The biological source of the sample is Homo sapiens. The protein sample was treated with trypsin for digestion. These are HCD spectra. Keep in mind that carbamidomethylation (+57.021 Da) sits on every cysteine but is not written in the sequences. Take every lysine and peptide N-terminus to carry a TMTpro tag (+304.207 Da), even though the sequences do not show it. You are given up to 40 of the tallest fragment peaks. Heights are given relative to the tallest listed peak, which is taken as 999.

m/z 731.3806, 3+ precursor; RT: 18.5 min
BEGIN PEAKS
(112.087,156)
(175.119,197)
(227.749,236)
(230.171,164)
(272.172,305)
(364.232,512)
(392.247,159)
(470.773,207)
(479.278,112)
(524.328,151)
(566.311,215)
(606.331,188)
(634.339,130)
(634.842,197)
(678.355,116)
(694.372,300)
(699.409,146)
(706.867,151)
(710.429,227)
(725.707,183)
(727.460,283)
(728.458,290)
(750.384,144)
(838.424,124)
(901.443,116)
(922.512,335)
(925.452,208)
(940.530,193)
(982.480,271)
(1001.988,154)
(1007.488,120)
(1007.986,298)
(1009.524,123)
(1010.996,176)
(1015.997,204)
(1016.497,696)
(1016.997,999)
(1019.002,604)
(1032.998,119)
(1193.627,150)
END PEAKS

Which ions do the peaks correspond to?
| m/z | ion |
|---|---|
| 175.119 | y1 +R |
| 272.172 | y2 +P |
| 727.460 | y6 |
| 364.232 | y6^2+ |
| 634.339 | y12^2+ |
| 392.247 | b1 +S |
| 479.278 | b2 +S |
| 566.311 | b3 +S |
| 694.372 | b4 +Q |
| 838.424 | b6 +SG |
| 925.452 | b7 +S |
| 982.480 | b8 +G |
| 524.328 | y4-NH3 |
| 710.429 | y6-NH3 |
| 922.512 | y8-NH3 |
| 1193.627 | y11-NH3 |
| 725.707 | parent-NH3^3+ |
| 112.087 | imm R-NH3 |
| 634.842 | y12^2+ isotope |

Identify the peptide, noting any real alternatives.
SSSQSGSGPSSPDSVLRPR
Assignment confidence: high, 99%

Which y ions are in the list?
y1, y2, y6 and y12.

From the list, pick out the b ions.
b1, b2, b3, b4, b6, b7 and b8.